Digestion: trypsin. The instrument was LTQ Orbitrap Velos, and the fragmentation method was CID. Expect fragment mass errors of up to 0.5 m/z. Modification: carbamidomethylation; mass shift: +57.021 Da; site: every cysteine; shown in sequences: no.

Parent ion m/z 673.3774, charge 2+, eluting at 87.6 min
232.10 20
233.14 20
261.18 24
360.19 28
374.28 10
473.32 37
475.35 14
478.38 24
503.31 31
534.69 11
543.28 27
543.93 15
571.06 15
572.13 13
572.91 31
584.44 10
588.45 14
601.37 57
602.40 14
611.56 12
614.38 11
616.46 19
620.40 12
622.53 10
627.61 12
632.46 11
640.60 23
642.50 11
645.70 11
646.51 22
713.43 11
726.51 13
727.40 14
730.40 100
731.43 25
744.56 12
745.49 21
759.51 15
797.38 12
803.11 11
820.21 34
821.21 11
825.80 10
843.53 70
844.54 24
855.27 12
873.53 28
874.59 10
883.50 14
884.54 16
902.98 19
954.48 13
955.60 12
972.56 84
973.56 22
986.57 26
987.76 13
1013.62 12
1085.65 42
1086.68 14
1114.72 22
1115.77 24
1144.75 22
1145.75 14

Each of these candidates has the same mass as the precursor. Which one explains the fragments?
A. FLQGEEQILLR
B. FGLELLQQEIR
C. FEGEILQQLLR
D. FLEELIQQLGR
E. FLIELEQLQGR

(E)

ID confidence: secure
Fragment matches:
* 232.10 = y2
* 261.18 = b2
* 360.19 = y3
* 374.28 = b3
* 473.32 = y4
* 475.35 = a4
* 503.31 = b4
* 588.45 = a5
* 601.37 = y5
* 602.40 = y5 M+1
* 616.46 = b5
* 713.43 = y6-NH3
* 727.40 = b6-H2O
* 730.40 = y6
* 731.43 = y6 M+1
* 745.49 = b6
* 843.53 = y7
* 844.54 = y7 M+1
* 873.53 = b7
* 874.59 = b7 M+1
* 972.56 = y8
* 973.56 = y8 M+1
* 986.57 = b8
* 987.76 = b8 M+1
* 1085.65 = y9
* 1086.68 = y9 M+1
* 1114.72 = b9